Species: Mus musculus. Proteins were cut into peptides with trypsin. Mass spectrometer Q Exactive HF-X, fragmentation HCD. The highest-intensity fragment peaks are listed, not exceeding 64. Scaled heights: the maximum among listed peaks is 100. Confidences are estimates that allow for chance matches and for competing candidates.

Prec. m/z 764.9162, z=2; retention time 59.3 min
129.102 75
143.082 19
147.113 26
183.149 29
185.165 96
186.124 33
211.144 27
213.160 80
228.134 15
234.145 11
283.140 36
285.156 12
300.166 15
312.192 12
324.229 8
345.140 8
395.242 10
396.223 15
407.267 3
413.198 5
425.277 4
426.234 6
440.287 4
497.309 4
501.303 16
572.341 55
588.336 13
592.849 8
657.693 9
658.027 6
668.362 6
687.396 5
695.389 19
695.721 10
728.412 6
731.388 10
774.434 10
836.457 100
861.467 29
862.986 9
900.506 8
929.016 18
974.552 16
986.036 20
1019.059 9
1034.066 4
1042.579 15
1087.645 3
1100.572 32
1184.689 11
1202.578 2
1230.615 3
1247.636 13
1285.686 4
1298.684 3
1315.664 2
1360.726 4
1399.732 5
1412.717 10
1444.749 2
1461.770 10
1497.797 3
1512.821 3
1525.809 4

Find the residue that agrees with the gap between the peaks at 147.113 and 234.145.
The step is 87.032; serine (S) has residue mass 87.032 and matches it.

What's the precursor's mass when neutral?
1527.818 Da, which is the difference m/z − 1.00728 multiplied by 2.

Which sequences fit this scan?
- AASDPLLSSVSPAVSK: confident, 99%

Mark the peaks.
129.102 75 y1-H2O+
143.082 19 b2+
147.113 26 y1+
183.149 29 ?
185.165 96 ?
186.124 33 ?
211.144 27 ?
213.160 80 ?
228.134 15 ?
234.145 11 y2+
283.140 36 ?
285.156 12 ?
300.166 15 ?
312.192 12 ?
324.229 8 ?
345.140 8 b4+
395.242 10 ?
396.223 15 ?
407.267 3 ?
413.198 5 ?
425.277 4 ?
426.234 6 ?
440.287 4 ?
497.309 4 ?
501.303 16 y5+
572.341 55 ?
588.336 13 y6+
592.849 8 y12++
657.693 9 ?
658.027 6 ?
668.362 6 b7+
687.396 5 ?
695.389 19 ?
695.721 10 ?
728.412 6 ?
731.388 10 ?
774.434 10 y8+
836.457 100 ?
861.467 29 y9+
862.986 9 ?
900.506 8 ?
929.016 18 ?
974.552 16 y10+
986.036 20 ?
1019.059 9 ?
1034.066 4 ?
1042.579 15 ?
1087.645 3 y11+
1100.572 32 ?
1184.689 11 y12+
1202.578 2 ?
1230.615 3 ?
1247.636 13 ?
1285.686 4 ?
1298.684 3 ?
1315.664 2 ?
1360.726 4 ?
1399.732 5 ?
1412.717 10 ?
1444.749 2 ?
1461.770 10 ?
1497.797 3 ?
1512.821 3 ?
1525.809 4 ?

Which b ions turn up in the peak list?
b2, b4 and b7.

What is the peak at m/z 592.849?
It is y12++ at m/z 592.849: the last 12 residues (PLLSSVSPAVSK), charge 2+.

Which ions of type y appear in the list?
y1, y2, y5, y6, y8, y9, y10, y11 and y12.